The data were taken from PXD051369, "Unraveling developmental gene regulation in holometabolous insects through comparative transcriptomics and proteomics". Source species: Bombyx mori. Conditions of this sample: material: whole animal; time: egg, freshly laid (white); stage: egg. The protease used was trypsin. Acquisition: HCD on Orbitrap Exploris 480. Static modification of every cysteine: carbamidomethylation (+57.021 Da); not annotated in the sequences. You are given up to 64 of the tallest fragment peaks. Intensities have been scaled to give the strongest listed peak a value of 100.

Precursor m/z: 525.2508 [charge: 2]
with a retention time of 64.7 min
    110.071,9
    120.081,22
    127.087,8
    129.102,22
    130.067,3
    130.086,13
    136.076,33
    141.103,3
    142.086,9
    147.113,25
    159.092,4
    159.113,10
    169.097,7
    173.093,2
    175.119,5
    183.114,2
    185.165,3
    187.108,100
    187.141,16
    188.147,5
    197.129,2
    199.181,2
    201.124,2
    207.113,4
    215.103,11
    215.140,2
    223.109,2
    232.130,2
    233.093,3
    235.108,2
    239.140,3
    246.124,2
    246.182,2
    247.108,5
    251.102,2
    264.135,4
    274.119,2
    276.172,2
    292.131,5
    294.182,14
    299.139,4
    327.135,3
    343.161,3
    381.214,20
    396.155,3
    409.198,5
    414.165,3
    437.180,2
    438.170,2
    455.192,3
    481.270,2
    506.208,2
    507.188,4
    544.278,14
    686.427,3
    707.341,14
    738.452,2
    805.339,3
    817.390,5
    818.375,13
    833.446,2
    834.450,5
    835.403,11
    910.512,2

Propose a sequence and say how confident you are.
DVQYYSFK
How sure: 99%

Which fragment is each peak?
a2: 187.108
Imm-Y: 136.076
y1: 147.113
y1-H2O: 129.102
Imm-F: 120.081
y3: 381.214
y4: 544.278
y5: 707.341
y2: 294.182
y1-NH3: 130.086
y6-NH3: 818.375
y6: 835.403
b2: 215.103
y6-H2O: 817.390
y6-H2O++: 409.198
QY internal: 292.131
SF-CO internal: 207.113
QY-CO internal: 264.135
YY-CO internal: 299.139
YYS internal: 414.165
YY internal: 327.135
b3: 343.161
QYY internal: 455.192
YYS-H2O internal: 396.155
YS-H2O internal: 233.093
SF internal: 235.108
YS internal: 251.102
YS-CO internal: 223.109
y2-H2O: 276.172